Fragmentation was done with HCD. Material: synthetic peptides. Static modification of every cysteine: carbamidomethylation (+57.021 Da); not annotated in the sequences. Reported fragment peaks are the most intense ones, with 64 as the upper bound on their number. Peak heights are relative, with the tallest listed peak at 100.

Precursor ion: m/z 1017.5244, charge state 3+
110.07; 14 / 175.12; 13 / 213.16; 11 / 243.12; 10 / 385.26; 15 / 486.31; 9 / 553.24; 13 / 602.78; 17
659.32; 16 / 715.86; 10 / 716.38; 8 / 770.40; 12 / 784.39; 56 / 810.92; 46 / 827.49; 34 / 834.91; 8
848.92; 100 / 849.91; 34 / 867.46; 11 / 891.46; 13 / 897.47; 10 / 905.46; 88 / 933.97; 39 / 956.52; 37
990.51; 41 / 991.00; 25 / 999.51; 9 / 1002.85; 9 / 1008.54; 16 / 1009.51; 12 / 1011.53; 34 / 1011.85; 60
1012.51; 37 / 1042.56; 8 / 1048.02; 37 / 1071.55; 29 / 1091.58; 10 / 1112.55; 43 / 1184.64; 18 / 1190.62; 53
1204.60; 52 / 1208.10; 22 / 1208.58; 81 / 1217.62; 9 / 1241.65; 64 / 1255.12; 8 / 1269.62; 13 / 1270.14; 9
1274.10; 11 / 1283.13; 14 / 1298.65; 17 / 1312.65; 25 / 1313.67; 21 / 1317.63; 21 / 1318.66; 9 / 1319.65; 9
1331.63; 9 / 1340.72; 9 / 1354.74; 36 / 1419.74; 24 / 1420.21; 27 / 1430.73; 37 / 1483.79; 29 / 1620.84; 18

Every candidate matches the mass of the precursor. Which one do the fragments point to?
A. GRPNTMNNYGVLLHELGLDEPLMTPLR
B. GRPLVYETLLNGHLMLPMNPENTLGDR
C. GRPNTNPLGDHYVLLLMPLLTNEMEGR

GRPNTMNNYGVLLHELGLDEPLMTPLR (A). Matched b and y ions: 29 for A, 1 for B and 2 for C.

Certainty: 99%
Peak labels: 110.07 is imm H, 175.12 is y1, 213.16 is VL internal, 385.26 is y3, 486.31 is y4, 553.24 is b10²⁺, 602.78 is b11²⁺, 659.32 is b12²⁺, 715.86 is b13²⁺, 784.39 is b14²⁺, 810.92 is y14²⁺, 827.49 is y7, 848.92 is b15²⁺, 867.46 is y15²⁺, 905.46 is b16²⁺, 933.97 is b17²⁺, 956.52 is y8, 990.51 is b18²⁺, 1011.53 is precursor-H2O³⁺, 1011.85 is precursor-NH3³⁺, 1048.02 is b19²⁺, 1071.55 is y9, 1112.55 is b20²⁺, 1184.64 is y10, 1217.62 is b22²⁺, 1241.65 is y11, 1283.13 is b23²⁺, 1313.67 is y23²⁺, 1317.63 is b12, 1354.74 is y12, 1430.73 is b13, 1483.79 is y13, 1620.84 is y14